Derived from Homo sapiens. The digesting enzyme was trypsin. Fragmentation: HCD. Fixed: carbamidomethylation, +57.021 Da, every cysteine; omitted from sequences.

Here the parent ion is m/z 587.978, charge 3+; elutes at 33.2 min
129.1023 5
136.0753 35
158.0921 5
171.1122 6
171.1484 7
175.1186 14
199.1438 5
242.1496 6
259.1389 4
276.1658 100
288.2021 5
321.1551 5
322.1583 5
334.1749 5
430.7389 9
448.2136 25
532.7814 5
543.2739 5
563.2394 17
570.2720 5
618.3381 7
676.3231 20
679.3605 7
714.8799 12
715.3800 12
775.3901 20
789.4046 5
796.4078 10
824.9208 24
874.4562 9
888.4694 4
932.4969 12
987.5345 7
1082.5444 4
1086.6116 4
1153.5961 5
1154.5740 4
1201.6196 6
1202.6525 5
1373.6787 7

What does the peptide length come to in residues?
Length: 16 residues.

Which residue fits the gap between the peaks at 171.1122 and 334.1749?
With a residue mass of 163.0633, tyrosine (Y) matches the gap of 163.0627.

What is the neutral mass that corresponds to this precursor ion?
1760.912 Da [(m/z − 1.00728) × 3].

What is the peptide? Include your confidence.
{"LGYANNRVVVLDGDTR": 0.99}

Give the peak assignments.
| m/z | ion |
|---|---|
| 175.1186 | y1 |
| 276.1658 | y2 |
| 448.2136 | y4 |
| 563.2394 | y5 |
| 676.3231 | y6 |
| 775.3901 | y7 |
| 874.4562 | y8 |
| 679.3605 | y12^2+ |
| 714.8799 | y13^2+ |
| 796.4078 | y14^2+ |
| 824.9208 | y15^2+ |
| 171.1122 | b2 |
| 334.1749 | b3 |
| 789.4046 | b7 |
| 888.4694 | b8 |
| 987.5345 | b9 |
| 1086.6116 | b10 |
| 158.0921 | y1-NH3 |
| 259.1389 | y2-NH3 |
| 171.1484 | int. VV-CO |
| 199.1438 | int. VV |
| 136.0753 | immonium Y |
| 715.3800 | y13^2+ 13C |

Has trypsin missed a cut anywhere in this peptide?
Yes; the enzyme missed 1, after R7.